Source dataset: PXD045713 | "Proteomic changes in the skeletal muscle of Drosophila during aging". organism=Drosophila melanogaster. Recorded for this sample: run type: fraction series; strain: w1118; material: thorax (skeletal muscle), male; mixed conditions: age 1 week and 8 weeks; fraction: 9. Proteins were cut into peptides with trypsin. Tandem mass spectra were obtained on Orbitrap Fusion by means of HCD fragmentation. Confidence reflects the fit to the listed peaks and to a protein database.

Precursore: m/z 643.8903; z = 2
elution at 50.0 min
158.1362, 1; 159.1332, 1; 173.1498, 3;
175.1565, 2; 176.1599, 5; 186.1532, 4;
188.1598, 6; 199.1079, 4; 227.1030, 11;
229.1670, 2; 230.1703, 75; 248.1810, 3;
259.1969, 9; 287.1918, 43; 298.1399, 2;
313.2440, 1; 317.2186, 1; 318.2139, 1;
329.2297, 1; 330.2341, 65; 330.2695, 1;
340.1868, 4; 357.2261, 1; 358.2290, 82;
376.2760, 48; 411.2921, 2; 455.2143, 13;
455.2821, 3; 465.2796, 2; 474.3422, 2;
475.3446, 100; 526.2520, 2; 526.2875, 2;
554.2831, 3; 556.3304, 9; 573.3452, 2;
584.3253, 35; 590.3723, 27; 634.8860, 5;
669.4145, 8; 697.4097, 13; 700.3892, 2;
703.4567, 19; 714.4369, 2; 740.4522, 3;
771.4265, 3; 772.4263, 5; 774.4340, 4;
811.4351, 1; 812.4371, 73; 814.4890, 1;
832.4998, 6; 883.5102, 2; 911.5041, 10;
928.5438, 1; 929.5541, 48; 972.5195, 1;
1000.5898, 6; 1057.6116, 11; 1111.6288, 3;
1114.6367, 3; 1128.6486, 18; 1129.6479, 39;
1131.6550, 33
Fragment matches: y1 +K[TMT6plex] = 376.2760, y2 +V = 475.3446, y3 +D = 590.3723, y4 +I = 703.4567, y5 +E = 832.4998, y6 +P = 929.5541, y6++ = 465.2796, y7 +A = 1000.5898, b1 +[TMT6plex]-G = 287.1918, b2 +A = 358.2290, b3 +P = 455.2821, b4 +E = 584.3253, b5 +I = 697.4097, b6 +D = 812.4371, b7 +V = 911.5041, y3-NH3 = 573.3452, y5-H2O = 814.4890, a1 = 259.1969, a2 = 330.2341, a4 = 556.3304, a5 = 669.4145, a7 = 883.5102, precursor-H2O++ = 634.8860, int. PE-CO = 199.1079, int. PE = 227.1030, int. APE = 298.1399, int. PEI = 340.1868, int. PEID = 455.2143, int. PEIDV = 554.2831, cleaved tag = 230.1703
Candidate sequences:
* [TMT6plex]-GAPEIDVK[TMT6plex], 99%
Mods: a TMT 6/10/11-plex tag on the N-terminus and a TMT 6/10/11-plex tag on K8; Elemental formula: C52[13C]8H101N11[15N]2O17; Monoisotopic mass: 1285.7647 Da; Matched intensity: 81%; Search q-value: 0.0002; Protein: Glycine--tRNA ligase (GlyRS, Q9VUK8); Position in protein: 117-124; Protein's organism: Drosophila melanogaster; Stretches of unproven order: none